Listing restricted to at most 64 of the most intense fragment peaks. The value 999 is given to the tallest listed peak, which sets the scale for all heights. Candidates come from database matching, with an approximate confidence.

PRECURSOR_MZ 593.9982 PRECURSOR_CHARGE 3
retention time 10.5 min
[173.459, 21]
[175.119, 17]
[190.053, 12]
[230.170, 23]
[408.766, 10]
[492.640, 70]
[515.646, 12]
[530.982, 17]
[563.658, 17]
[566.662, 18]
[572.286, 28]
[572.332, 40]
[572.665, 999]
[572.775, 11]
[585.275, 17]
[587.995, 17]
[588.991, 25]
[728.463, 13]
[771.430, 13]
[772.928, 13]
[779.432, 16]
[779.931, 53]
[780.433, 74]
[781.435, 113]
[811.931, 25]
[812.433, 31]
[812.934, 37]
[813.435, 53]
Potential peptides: {"(+42.01)-M(+15.99)DK(+229.16)QSSAGGVK(+229.16)R": 0.90}
PTMs: acetylation on the N-terminus, oxidation on M1, a TMT 6/10/11-plex tag on K3 and a TMT 6/10/11-plex tag on K11
Precursor mass error: +0.7 ppm
Intensity explained: 69%
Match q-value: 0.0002
Neutral mass: 1778.973 Da
Order not shown by the fragments: K3-S6, A7-K11
Matched peaks: {"y1": 175.119, "y6^2": 408.766, "y10^3": 492.640, "y11^3": 530.982, "b1": 190.053, "y5-NH3": 728.463, "b5-CH4SO": 813.435, "precursor-CH4SO^3": 572.665, "precursor-H2O^3": 587.995, "cleaved tag": 230.170}

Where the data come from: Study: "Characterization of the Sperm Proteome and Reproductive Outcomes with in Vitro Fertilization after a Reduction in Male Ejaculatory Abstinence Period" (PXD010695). In terms of species, the sample is from Homo sapiens. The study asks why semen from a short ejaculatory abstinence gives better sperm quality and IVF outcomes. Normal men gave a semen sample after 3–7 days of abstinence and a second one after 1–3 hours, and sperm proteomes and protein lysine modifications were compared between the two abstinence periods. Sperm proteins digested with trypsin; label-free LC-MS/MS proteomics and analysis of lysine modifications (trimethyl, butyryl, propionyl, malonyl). The sample: material: sperm from semen; clinical group: normal. Proteins were subjected to digestion with trypsin. MS instrument: Orbitrap Fusion | fragmentation: HCD.